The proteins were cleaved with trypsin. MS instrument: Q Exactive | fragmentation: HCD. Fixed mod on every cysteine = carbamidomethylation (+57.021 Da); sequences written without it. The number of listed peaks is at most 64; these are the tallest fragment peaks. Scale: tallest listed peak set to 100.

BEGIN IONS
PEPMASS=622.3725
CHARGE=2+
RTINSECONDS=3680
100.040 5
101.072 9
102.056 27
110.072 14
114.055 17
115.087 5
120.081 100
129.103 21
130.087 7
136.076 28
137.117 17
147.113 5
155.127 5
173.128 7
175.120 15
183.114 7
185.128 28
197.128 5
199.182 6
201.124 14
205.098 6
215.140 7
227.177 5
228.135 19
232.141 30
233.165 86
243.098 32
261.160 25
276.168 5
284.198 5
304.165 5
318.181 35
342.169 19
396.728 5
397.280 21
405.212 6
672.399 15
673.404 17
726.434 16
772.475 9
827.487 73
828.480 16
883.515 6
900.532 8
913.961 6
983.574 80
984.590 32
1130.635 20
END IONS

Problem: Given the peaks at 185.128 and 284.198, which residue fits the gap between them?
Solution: The interval measures 99.070 and matches valine (V), residue mass 99.068.

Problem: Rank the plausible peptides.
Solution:
  IFGVTTLDIVR(+10) 0.99

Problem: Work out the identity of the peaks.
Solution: 120.081 is immonium F, 173.128 is int(VT-CO), 183.114 is int(VT-H2O), 185.128 is y1, 197.128 is int(TL-H2O), 201.124 is int(VT), 205.098 is int(FG), 215.140 is int(TL), 233.165 is a2, 261.160 is b2, 284.198 is y2, 304.165 is int(FGV), 318.181 is b3, 397.280 is y3, 405.212 is int(FGVT), 726.434 is y6, 827.487 is y7, 983.574 is y9, 1130.635 is y10

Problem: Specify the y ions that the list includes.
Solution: y1, y2, y3, y6, y7, y9 and y10.

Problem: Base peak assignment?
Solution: m/z 120.081 is labelled immonium F, which refers to the immonium ion of phenylalanine.

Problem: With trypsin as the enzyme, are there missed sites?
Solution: It has none.

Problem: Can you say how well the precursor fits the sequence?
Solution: By calculation the m/z is 622.3678, which means an error of +7.5 ppm.